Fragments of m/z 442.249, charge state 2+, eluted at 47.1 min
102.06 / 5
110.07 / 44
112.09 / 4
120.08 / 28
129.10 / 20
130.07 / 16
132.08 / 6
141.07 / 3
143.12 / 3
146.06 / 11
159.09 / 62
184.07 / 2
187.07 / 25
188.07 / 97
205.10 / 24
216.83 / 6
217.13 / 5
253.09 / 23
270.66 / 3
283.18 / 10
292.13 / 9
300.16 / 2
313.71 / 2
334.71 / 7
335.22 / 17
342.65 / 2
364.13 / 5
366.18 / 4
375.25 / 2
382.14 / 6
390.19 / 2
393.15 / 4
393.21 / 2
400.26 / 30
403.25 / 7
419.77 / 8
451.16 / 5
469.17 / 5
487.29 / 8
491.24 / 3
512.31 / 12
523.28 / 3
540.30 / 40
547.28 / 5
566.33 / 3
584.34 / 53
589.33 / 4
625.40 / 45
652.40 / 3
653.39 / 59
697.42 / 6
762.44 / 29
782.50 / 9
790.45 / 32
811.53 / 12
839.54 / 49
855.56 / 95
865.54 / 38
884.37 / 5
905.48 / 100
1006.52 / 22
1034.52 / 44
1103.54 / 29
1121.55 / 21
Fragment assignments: 400.26 (y(4)), 487.29 (y(5)), 584.34 (y(6)), 697.42 (y(7)), 187.07 (b(2)), 300.16 (b(3)), 566.33 (y(6)-H2O), 102.06 (imm. E)
Peptide candidates:
1) GELPSPGKV (confidence 0.90)
Mods: none | Elemental formula: C39H66N10O13 | Share of listed intensity explained: 11% | Bond coverage: 4 of 8 | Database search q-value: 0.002 | Precursor neutral mass: 882.483 Da

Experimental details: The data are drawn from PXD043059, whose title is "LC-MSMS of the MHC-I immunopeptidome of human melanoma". Sample organism: Homo sapiens. Sample details: extract: MHC class I immunoprecipitated peptides. Proteolytic digestion was not part of the sample preparation. Which instrument? orbitrap.